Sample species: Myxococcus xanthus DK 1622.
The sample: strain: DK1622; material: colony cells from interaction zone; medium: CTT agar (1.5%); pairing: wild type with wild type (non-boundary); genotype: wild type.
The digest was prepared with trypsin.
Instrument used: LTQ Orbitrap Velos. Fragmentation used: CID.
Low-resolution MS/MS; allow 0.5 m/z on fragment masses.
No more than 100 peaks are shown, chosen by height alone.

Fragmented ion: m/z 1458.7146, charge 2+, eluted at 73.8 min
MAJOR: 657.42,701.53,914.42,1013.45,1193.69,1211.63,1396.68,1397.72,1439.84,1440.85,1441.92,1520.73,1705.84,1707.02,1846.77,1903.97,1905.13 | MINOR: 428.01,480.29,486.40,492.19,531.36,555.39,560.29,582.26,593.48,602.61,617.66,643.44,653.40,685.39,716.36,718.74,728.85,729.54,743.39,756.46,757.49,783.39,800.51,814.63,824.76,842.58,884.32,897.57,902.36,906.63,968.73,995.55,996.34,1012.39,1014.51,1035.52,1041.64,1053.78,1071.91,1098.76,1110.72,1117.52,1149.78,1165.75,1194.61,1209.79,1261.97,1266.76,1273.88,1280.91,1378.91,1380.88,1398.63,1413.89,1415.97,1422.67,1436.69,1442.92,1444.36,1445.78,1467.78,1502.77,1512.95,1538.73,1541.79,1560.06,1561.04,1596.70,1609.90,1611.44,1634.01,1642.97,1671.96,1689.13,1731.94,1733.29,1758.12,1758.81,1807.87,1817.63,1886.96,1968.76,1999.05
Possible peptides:
  VPDTEVDQEPTPPDPNDQQLVVQLDK - highly likely
Modifications: none | Formula: C125H198N32O48 | Calculated monoisotopic mass: 2915.4036 Da | Error: +3.8 ppm | Explained intensity: 55% | From protein: Biopolymer transport protein, ExbD/TolR family (MXAN_1446, Q1DCC0) | Position in protein: 51-76 | Organism: Myxococcus xanthus
Explained peaks: 701.53 is y6 | 756.46 is b7 or y13++ | 814.63 is y7 | 884.32 is b8 | 995.55 is b9-H2O | 996.34 is b9-NH3 | 1013.45 is b9 | 1014.51 is b9 M+1 | 1193.69 is b11-H2O | 1211.63 is b11 | 1396.68 is y12 | 1397.72 is y12 M+1 | 1502.77 is b14-H2O | 1520.73 is b14 | 1705.84 is y15 | 1707.02 is y15 M+1 | 1846.77 is b17 | 1886.96 is y17-NH3 | 1903.97 is y17 | 1905.13 is y17 M+1